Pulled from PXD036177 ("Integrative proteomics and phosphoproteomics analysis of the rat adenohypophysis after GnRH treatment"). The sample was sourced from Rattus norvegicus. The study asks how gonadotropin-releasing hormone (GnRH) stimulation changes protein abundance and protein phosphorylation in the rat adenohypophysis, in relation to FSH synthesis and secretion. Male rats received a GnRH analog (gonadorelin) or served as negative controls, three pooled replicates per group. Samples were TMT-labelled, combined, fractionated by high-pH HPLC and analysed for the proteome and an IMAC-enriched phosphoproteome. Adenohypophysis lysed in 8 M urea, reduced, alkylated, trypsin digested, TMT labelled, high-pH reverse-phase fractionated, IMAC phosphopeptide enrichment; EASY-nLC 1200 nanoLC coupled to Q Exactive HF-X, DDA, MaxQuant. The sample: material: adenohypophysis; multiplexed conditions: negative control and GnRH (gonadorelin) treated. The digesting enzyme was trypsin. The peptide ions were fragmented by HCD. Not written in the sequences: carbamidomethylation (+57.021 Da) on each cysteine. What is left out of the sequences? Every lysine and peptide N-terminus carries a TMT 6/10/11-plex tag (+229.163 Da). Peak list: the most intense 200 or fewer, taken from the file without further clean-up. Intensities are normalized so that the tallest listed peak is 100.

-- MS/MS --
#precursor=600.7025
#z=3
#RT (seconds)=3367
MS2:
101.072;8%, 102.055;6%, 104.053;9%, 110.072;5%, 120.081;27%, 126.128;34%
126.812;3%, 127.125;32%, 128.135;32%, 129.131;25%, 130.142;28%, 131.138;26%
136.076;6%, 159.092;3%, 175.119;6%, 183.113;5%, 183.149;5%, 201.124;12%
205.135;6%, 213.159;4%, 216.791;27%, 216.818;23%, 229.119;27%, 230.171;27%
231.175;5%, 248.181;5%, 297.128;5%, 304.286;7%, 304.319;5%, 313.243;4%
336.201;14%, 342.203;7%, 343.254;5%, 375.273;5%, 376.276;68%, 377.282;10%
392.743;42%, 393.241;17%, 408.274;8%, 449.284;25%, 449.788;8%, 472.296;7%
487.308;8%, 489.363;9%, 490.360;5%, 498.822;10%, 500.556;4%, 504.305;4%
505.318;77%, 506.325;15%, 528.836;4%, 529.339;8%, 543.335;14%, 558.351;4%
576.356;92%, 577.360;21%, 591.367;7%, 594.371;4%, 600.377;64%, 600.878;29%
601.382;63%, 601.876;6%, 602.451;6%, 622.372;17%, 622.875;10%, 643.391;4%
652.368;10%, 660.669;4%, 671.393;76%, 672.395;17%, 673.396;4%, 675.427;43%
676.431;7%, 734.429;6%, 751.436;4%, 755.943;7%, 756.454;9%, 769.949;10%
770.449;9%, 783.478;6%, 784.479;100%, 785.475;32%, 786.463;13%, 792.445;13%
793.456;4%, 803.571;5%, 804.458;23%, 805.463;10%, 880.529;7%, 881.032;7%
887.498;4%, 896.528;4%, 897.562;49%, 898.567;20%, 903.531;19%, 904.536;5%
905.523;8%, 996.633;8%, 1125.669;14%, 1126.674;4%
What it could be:
#1 ELAQLLVEVAEK 0.98
Mods: only the fixed ones; Chemical formula: C76[13C]8H144N16[15N]2O24; Precursor error: +2.6 ppm; Cleavages seen: 10 of 11; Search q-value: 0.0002; Source protein: Apolipoprotein N (Apon, A6KSB3); Order taken from the database: E1-L2
Assigned peaks: [(101.07, "Q immonium"), (102.06, "E immonium"), (126.13, "tag reporter"), (127.13, "tag reporter"), (128.14, "tag reporter"), (129.13, "tag reporter"), (130.14, "tag reporter"), (131.14, "tag reporter"), (201.12, "int(VE-CO)"), (213.16, "int(LV)"), (229.12, "int(VE)"), (230.17, "intact tag"), (231.18, "intact tag M+1"), (342.20, "int(LVE)"), (376.28, "y1"), (377.28, "y1 M+1"), (472.30, "b2"), (487.31, "y2-H2O"), (505.32, "y2"), (506.33, "y2 M+1"), (543.34, "b3"), (558.35, "y3-H2O"), (576.36, "y3"), (577.36, "y3 M+1"), (671.39, "b4"), (672.40, "b4 M+1"), (673.40, "b4 M+2"), (675.43, "y4"), (676.43, "y4 M+1"), (784.48, "b5"), (785.48, "b5 M+1"), (786.46, "y5-H2O"), (880.53, "b6-NH3"), (897.56, "b6"), (898.57, "b6 M+1"), (903.53, "y6"), (904.54, "y6 M+1"), (996.63, "b7"), (1125.67, "b8"), (1126.67, "b8 M+1")]